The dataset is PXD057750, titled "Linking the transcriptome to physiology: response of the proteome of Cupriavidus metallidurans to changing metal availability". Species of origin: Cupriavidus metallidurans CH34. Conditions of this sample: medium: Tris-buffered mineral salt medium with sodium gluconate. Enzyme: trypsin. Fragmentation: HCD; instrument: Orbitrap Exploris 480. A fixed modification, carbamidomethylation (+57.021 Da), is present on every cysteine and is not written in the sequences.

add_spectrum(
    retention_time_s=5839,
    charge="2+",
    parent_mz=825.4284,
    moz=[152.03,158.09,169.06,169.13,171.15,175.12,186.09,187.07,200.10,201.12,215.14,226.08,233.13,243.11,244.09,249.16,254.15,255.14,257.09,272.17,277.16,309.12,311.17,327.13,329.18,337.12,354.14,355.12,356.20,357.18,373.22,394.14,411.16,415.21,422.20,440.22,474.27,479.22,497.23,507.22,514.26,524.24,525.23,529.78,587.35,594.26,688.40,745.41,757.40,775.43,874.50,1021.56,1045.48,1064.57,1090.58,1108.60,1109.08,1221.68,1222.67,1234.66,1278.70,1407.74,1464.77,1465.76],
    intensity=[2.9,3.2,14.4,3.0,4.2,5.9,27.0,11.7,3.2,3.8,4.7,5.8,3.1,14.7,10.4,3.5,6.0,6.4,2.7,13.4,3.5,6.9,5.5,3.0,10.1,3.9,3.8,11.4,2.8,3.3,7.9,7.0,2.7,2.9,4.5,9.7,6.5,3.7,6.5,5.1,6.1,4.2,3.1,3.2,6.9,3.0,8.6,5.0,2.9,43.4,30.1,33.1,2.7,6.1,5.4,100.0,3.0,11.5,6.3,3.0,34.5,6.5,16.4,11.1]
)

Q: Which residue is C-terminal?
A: Arginine [R].

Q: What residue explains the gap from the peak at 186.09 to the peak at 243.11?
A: The gap comes to 57.02. The residue that fits is glycine (G), residue mass 57.02.

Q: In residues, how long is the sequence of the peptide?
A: 16 amino acid residues.

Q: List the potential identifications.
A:
1. GQGEGISFVSTLTTPR, secure, 99%

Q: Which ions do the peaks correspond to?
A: 1108.60 [y10], 775.43 [y7], 1278.70 [y12], 1021.56 [y9], 874.50 [y8], 186.09 [b2], 1464.77 [y14], 243.11 [b3], 169.06 [b2-NH3], 272.17 [y2], 187.07 [int. GE], 1221.68 [y11], 355.12 [b4-NH3], 244.09 [int. GEG], 688.40 [y6], 373.22 [y3], 587.35 [y5], 474.27 [y4], 1407.74 [y13], 255.14 [y2-NH3], 175.12 [y1], 226.08 [b3-NH3], 1090.58 [y10-H2O], 215.14 [int. TL], 524.24 [b6-H2O], 201.12 [int. IS], 354.14 [b4-H2O], 357.18 [int. GEGI], 158.09 [a2], 525.23 [b6-NH3], 356.20 [y3-NH3], 411.16 [b5-H2O], 1045.48 [b11-H2O]

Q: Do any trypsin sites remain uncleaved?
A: Count: 0.

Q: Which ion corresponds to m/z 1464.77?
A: m/z 1464.77 represents y14, namely the last 14 residues (GEGISFVSTLTTPR), charge 1+.